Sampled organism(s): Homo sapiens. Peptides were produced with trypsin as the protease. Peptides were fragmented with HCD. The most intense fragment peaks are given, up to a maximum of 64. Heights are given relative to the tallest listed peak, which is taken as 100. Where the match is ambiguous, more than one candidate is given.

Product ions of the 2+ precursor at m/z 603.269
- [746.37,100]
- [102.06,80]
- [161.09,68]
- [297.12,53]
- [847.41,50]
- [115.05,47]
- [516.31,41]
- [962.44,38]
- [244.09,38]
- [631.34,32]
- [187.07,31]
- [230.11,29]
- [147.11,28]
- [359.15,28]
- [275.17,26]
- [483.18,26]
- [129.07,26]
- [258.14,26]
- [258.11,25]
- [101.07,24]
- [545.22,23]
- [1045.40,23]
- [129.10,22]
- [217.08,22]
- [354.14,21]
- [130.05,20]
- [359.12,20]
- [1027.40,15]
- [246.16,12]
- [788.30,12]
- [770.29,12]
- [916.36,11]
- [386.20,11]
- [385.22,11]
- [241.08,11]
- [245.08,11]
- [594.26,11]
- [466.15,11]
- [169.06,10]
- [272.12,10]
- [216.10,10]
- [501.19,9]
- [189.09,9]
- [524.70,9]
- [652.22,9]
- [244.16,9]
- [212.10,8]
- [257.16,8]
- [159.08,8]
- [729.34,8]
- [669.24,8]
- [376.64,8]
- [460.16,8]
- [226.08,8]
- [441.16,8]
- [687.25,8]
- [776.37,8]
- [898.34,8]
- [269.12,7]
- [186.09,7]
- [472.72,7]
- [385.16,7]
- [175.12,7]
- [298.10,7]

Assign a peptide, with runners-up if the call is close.
GGEDTN[Deamidated]DLQQK 99%

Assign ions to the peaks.
y1 147.11, y2 275.17, y4 516.31, y5 631.34, y6 746.37, y7 847.41, y8 962.44, b2 115.05, b3 244.09, b4 359.12, b5 460.16, y1-H2O 129.10, y2-H2O 257.16, y2-NH3 258.14, y3-H2O 385.22, y3-NH3 386.20, y6-NH3 729.34, y8-H2O++ 472.72, b3-H2O 226.08, a3 216.10, parent-H2O++ 594.26, immonium Q 101.07, immonium E 102.06